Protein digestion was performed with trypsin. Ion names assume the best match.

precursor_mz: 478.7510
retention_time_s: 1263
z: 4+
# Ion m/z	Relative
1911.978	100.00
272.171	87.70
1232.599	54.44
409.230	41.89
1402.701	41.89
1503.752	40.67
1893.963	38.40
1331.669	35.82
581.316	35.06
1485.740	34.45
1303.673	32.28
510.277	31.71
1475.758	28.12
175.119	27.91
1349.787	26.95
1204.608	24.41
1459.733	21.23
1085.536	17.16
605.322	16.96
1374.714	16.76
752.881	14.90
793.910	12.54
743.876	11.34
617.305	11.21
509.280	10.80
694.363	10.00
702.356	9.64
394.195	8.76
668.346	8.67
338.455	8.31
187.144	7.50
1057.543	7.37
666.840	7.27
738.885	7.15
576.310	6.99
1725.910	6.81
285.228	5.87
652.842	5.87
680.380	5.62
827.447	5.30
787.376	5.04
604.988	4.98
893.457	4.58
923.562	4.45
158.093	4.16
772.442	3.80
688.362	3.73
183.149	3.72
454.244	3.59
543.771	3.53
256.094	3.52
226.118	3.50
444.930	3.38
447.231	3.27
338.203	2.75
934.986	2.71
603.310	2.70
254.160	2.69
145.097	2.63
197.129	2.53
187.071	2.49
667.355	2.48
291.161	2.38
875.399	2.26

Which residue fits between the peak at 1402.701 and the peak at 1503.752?
For a gap of 101.051, the match is threonine (T), with residue mass 101.048.

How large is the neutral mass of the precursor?
1910.975 Da, which is the difference m/z − 1.00728 multiplied by 4.

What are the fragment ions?
* 175.119 = y1 +R
* 272.171 = y2 +P
* 409.230 = y3 +H
* 510.277 = y4 +T
* 581.316 = y5 +A
* 291.161 = y5^2+
* 680.380 = y6 +V
* 827.447 = y7 +F
* 1349.787 = y11
* 1725.910 = y15
* 604.988 = y16^3+ +S
* 187.071 = b2 +(ac)-GS
* 875.399 = b8
* 1085.536 = b10 +PI
* 1232.599 = b11 +F
* 1331.669 = b12 +V
* 1402.701 = b13 +A
* 1503.752 = b14 +T
* 158.093 = y1-NH3
* 254.160 = y2-H2O
* 256.094 = b3-H2O
* 1485.740 = b14-H2O
* 743.876 = b14-NH3^2+
* 1057.543 = a10
* 1204.608 = a11
* 1303.673 = a12
* 1374.714 = a13
* 1475.758 = a14
* 1911.978 = precursor

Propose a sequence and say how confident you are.
(ac)-GSSSSDRRPIFVATHPR - 0.99

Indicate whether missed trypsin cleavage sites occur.
The enzyme failed to cut after R7, giving a count of 1.

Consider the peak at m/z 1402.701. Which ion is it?
The ion at m/z 1402.701 is b13, corresponding to the first 13 residues (GSSSSDRRPIFVA), charge 1+.